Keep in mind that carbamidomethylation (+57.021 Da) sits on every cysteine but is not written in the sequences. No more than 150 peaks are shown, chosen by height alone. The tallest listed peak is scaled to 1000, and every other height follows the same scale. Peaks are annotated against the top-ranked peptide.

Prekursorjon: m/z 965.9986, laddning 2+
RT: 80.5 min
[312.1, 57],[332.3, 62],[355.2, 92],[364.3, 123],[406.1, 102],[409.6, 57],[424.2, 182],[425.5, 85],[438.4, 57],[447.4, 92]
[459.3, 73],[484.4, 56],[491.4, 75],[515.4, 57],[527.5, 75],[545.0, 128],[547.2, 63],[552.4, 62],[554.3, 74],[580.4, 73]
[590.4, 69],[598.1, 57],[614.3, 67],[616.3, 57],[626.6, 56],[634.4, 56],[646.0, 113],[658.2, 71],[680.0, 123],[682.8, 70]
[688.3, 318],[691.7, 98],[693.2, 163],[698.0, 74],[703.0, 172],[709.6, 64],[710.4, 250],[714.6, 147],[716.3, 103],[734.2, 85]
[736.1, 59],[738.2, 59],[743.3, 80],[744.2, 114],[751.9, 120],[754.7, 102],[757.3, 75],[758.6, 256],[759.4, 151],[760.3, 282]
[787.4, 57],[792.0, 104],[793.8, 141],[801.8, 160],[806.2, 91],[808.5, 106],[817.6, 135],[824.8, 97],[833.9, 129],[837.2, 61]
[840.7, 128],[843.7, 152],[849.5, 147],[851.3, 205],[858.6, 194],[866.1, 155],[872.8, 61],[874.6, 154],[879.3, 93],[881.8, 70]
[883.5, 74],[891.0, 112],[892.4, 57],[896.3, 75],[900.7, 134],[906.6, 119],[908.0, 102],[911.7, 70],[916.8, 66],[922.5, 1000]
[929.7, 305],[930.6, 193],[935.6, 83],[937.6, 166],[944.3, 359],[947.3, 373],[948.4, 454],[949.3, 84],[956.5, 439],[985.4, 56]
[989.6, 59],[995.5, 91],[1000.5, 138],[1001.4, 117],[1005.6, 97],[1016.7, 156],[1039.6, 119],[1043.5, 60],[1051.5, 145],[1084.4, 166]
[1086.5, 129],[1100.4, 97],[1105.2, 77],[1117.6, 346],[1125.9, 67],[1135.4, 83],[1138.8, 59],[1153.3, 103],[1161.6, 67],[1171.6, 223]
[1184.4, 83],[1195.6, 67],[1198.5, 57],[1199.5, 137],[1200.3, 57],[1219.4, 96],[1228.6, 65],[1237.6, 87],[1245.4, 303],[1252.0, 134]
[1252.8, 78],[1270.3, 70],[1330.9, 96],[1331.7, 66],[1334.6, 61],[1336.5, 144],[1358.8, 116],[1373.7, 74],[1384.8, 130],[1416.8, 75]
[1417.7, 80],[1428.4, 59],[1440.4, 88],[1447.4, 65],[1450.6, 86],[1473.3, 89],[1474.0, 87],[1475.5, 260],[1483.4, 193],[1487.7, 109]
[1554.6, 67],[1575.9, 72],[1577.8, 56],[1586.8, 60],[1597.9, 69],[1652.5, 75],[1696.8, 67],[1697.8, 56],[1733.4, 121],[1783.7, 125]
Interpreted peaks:
  693.2 y6
  879.3 y8
  1117.6 y10
  1245.4 y11
  1358.8 y12
  680.0 y12++
  1586.8 y14
  793.8 y14++
  851.3 y15++
  908.0 y16++
  1051.5 b9
  1237.6 b11
  1696.8 b15
  1783.7 b16
  1100.4 y10-NH3
  554.3 b5-H2O
  896.3 b8-H2O
  1219.4 b11-H2O
  956.5 p-H2O++
  1697.8 b15 M+1
Call: DLDEVLQTHSVFVNVSK at M+1, probability 90%
Mods: none
Elemental formula: C85H136N22O29
Bonds covered: 10 of 16
Residues the ladder does not order: E4-V5, T8-H9, S10-V11, F12-V15

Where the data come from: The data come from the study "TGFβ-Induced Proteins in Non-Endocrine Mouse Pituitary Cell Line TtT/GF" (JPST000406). The sample analysed here came from Mus musculus. The sample: strain: TtT/GF; material: cultured cells; silac mix: vehicle (light) and TGFβ (heavy); fraction: fraction 4. Proteins were digested with trypsin. Instrument of acquisition: LTQ Orbitrap. Fragments were measured at unit resolution, so match them within 0.5 m/z.